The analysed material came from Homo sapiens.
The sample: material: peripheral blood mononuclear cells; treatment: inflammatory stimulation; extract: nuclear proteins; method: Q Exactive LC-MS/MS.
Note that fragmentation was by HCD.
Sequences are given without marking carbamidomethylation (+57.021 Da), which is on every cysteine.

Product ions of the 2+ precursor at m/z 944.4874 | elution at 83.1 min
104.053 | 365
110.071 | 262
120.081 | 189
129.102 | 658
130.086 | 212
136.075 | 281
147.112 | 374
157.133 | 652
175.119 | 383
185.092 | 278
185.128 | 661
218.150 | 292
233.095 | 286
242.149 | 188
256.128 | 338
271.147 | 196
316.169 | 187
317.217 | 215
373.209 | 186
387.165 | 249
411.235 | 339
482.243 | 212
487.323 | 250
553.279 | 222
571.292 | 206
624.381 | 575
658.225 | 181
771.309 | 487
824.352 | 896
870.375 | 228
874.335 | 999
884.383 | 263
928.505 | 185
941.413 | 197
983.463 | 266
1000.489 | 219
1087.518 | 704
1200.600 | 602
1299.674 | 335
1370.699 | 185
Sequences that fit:
1) ALMTTAVISTCDHGIVAK, very high
Mods: only the fixed ones | Formula: C80H138N22O26S2 | Theoretical neutral mass: 1886.9594 Da | Mass error: +0.4 ppm | Intensity explained: 55% | Backbone bonds with an ion: 12 of 17 | Stretches of unproven order: A1-L2, T10-D12, G14-I15
Annotated peaks:
ion	m/z
M immonium	104.053
H immonium	110.071
y1-H2O	129.102
y1-NH3	130.086
y1	147.112
a2	157.133
b2	185.128
y2	218.150
internal MT	233.095
b3	316.169
y3	317.217
internal TTAV	373.209
y5	487.323
b6-H2O	571.292
y6	624.381
y9-NH3	983.463
y9	1000.489
y10	1087.518
y11	1200.600
y12	1299.674
y13	1370.699